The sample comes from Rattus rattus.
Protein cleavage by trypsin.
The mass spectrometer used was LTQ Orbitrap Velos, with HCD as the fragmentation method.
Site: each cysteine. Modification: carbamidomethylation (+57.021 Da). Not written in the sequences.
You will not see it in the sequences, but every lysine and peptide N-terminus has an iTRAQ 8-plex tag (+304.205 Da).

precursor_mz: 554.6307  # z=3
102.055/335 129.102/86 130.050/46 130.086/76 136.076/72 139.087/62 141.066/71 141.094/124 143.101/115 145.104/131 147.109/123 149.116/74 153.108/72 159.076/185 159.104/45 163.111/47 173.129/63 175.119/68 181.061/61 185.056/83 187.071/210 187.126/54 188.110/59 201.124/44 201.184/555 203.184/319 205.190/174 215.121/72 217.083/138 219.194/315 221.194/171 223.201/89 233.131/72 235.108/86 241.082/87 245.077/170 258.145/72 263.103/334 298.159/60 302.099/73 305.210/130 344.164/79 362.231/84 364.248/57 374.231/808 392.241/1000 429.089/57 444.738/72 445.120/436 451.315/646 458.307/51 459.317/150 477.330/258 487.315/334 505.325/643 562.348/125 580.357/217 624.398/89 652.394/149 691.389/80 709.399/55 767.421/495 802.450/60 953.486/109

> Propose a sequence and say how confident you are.
SIFDADEEK, firm

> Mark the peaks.
102.055 is immonium E, 302.099 is int(DAD), 305.210 is tag ion, 364.248 is a1, 392.241 is b1, 451.315 is y1, 477.330 is a2, 487.315 is b2-H2O, 505.325 is b2, 562.348 is y2-H2O, 580.357 is y2, 624.398 is a3, 652.394 is b3, 691.389 is y3-H2O, 709.399 is y3, 767.421 is b4, 953.486 is b6